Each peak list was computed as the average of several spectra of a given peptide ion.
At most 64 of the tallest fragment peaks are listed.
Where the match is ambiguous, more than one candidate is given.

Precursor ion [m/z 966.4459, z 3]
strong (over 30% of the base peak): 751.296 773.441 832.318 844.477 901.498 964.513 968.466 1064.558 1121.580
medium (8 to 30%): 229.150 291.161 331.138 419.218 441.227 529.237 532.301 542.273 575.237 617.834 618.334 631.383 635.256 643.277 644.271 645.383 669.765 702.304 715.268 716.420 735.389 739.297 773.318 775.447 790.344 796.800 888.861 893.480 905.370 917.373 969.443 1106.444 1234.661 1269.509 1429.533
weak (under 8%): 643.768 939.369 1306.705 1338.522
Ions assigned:
291.161,y3
331.138,b3
419.218,y4
529.237,b5
532.301,y5
575.237,int(PTNFD)
617.834,y13++
618.334,y13++ iso1
643.277,b6
644.271,b6 iso1
645.383,y6
716.420,y7
773.318,b7-NH3
773.441,y8
790.344,b7
844.477,y9
901.498,y10
905.370,b8
1064.558,y11
1106.444,b10
1121.580,y12
1234.661,y13
1269.509,b11
1429.533,b12
Rank 1: C[+57.0215]GLPTNFDSNYC[+57.0215]YALGYGAGALLQSGK - confident, 99%
Elemental formula: C127H189N33O41S2; Backbone bonds with an ion: 19 of 26

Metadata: The sample was prepared from Zea mays. The spectra were recorded with CID fragmentation.